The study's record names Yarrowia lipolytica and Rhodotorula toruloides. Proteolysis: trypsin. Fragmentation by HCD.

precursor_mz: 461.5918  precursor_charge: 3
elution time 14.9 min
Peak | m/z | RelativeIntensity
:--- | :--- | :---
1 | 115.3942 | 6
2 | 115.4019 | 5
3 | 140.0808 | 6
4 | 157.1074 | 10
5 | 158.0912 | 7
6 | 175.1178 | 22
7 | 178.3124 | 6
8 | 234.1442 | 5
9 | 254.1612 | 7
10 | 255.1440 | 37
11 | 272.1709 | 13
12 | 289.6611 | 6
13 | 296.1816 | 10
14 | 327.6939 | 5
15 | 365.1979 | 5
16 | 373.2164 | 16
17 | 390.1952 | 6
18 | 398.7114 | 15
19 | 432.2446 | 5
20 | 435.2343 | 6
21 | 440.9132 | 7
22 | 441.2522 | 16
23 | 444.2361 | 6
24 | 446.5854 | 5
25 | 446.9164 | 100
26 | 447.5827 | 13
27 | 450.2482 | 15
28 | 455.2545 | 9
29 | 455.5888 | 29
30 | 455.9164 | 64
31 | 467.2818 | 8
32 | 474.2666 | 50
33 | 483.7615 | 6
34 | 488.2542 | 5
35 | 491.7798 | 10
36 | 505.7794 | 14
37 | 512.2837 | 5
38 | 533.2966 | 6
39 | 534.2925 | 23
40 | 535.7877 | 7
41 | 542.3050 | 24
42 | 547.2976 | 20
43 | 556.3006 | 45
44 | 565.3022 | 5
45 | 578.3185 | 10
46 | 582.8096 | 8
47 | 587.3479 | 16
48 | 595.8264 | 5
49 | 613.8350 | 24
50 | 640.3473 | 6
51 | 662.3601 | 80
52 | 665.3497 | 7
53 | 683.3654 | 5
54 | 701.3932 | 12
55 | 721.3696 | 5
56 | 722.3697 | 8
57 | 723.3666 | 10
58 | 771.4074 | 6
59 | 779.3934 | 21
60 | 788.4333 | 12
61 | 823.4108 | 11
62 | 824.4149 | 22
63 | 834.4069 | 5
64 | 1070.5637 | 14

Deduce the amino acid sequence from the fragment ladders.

Precursor neutral mass is 1381.754 Da (m/z 461.5918, charge state 3+).

y series, read from the C-terminus, beginning at water plus a proton (19.018):
y1 175.1178: +156.1000 = R
y2 272.1709: +97.0531 = P
y3 373.2164: +101.0455 = T
y4 474.2666: +101.0502 = T
y5 587.3479: +113.0813 = L/I
y6 701.3932: +114.0453 = N
y7 788.4333: +87.0401 = S
y? 1070.5637: +282.1304 = an unread stretch
From the final y ion to the full peptide (MH+): 312.20 = a mass that would fit R + R

These steps get as far as [312.20][282.1304]SNLTTPR, leaving the gaps open. L stands for leucine or isoleucine, which have the same mass.

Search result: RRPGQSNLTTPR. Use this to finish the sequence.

312.20 = RR (calculated 312.202)
282.1304 = PGQ (calculated 282.133)
Whole peptide: calculated 1381.754 Da, measured 1381.754.

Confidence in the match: high
Ion assignments:
b2++: 157.11
y1-NH3: 158.09
y1: 175.12
b4++: 234.14
y2-H2O: 254.16
y2-NH3: 255.14
y2: 272.17
b5-NH3++: 289.66
b2-NH3: 296.18
y3: 373.22
b7-NH3++: 390.20
b7++: 398.71
b4-NH3: 450.25
b8++: 455.25
parent-H2O+++: 455.59
parent-NH3+++: 455.92
b4: 467.28
y4: 474.27
b9++: 505.78
y10++: 535.79
b10-H2O++: 547.30
b10++: 556.30
b5-NH3: 578.32
y5: 587.35
b11-H2O++: 595.83
y11++: 613.84
b6-NH3: 665.35
y6: 701.39
y7-NH3: 771.41
b7-NH3: 779.39
y7: 788.43
y10: 1070.56